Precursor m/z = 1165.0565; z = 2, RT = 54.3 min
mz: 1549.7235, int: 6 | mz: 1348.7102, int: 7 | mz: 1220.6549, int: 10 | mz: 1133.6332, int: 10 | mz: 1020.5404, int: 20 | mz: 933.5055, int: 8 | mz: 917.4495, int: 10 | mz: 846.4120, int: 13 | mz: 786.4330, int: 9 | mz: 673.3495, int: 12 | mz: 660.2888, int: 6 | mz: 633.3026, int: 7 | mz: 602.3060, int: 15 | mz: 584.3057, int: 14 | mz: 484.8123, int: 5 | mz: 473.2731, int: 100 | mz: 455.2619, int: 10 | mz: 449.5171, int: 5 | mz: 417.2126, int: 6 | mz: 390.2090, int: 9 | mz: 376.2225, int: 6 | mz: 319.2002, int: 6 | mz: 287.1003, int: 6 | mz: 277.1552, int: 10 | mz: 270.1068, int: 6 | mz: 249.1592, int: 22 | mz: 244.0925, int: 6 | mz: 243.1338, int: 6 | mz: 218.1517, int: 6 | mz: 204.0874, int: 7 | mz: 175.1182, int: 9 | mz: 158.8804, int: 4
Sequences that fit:
  YIGTEGGGMDQSISFLAEPGTAK, 0.99
Modifications: none
Matched intensity: 79%
Bond coverage: 13 of 22
Order not fixed by the main ion series: Y1-I2, G3-D10, A22-K23
Fragment annotation: y(2) at 218.1517, DQ internal at 244.0925, a(2) at 249.1592, b(2) at 277.1552, y(3) at 319.2002, y(4) at 376.2225, b(4)-H2O at 417.2126, y(5)-H2O at 455.2619, y(5) at 473.2731, y(6)-H2O at 584.3057, y(6) at 602.3060, b(7)-H2O at 660.2888, y(7) at 673.3495, y(8) at 786.4330, y(17)-NH3 2+ at 846.4120, y(9) at 933.5055, y(10) at 1020.5404, y(11) at 1133.6332, y(12) at 1220.6549, y(13) at 1348.7102

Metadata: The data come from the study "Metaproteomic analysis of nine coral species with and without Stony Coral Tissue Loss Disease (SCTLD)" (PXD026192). Coral skeleton with tissue was lysed in 5% SDS by brushing and tip sonication, then reduced (DTT), alkylated (CAA) and trypsin-digested on micro S-traps; label-free bottom-up LC-MS/MS on an Orbitrap Fusion Lumos. Experimental condition: organism: Pseudodiploria clivosa; material: coral nubbin (tissue with skeleton). Proteins were cut into peptides with trypsin. Acquisition was done on Orbitrap Fusion Lumos.